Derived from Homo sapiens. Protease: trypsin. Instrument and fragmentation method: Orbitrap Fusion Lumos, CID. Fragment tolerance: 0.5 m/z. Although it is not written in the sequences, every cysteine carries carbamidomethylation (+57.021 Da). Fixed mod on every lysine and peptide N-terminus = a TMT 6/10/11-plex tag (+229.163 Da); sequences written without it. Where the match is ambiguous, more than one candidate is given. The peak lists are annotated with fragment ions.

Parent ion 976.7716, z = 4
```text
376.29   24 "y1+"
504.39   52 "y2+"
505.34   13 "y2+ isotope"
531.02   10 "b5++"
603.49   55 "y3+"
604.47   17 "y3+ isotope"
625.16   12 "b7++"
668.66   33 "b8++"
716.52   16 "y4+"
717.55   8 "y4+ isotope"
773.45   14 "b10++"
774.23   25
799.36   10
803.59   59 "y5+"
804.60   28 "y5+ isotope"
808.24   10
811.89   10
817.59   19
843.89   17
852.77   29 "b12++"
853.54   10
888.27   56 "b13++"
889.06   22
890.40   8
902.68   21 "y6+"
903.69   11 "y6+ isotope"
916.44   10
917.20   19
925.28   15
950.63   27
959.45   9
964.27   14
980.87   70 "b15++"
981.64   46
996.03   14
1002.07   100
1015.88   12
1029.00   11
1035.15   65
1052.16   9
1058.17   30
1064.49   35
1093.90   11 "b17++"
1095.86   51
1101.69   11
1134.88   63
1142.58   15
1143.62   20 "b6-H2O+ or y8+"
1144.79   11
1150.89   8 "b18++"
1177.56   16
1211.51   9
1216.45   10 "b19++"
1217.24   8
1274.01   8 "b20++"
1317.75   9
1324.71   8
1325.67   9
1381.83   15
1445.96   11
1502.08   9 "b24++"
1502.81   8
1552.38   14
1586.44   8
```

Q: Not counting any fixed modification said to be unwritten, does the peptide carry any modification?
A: The answer is no.

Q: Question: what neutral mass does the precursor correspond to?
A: From (m/z − 1.00728) × 4 we get 3903.057 Da.

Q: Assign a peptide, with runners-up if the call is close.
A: KTQEDTSSPLSAAGQPENMDSQQLVSLVQK, 0.99

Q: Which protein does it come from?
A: Transformation/transcription domain-associated protein (TRRAP, Q9Y4A5), residues 3784 to 3813.

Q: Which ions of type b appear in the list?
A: b5, b7, b8, b10, b12, b13, b15, b17, b18, b19, b20 and b24.